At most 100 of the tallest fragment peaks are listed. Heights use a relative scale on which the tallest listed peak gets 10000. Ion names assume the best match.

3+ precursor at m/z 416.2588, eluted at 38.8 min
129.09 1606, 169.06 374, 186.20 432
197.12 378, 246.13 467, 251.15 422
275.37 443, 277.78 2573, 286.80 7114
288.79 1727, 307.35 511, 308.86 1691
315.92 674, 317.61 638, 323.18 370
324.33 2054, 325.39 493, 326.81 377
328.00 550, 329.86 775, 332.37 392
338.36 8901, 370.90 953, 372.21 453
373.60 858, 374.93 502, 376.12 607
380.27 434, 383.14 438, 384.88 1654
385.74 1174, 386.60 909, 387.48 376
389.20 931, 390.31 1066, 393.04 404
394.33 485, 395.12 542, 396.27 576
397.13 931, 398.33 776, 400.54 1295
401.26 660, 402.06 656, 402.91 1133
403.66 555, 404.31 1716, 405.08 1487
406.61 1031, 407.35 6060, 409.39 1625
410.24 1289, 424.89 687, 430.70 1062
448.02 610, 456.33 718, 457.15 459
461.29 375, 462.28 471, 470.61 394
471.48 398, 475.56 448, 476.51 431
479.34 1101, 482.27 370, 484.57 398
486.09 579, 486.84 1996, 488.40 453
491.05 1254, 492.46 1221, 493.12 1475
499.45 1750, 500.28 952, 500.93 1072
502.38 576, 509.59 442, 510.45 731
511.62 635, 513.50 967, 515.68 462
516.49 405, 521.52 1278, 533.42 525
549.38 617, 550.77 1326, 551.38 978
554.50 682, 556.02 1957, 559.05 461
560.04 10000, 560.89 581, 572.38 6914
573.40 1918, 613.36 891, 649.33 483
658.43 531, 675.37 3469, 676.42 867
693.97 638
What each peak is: 286.80: y5++; 288.79: b5++; 338.36: b6++; 380.27: b3; 384.88: y7++; 479.34: b4; 486.84: b9++; 550.77: b10++ or y10-H2O++; 560.04: y10++; 572.38: y5; 573.40: y5 isotope; 675.37: b6; 676.42: b6 isotope
Proposed sequence: KHNVPVPVTKK
Reliability: 99%
Molecular formula: C57H99N17O14
Share of listed intensity explained: 39%
Backbone bonds with an ion: 6 of 10
Observed mass: 1245.755 Da
Order taken from the database: H2-N3, P7-T9

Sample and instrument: The specimen is from Lathyrus oleraceus. The sample: strain: k-3358 (low responsive); material: root; treatment: non-inoculated control; time: 4 weeks growth; medium: non-sterile soil. Proteins were digested with trypsin. Instrument: LTQ Orbitrap (fragmentation by CID). Fragment m/z values are accurate only to about 0.5.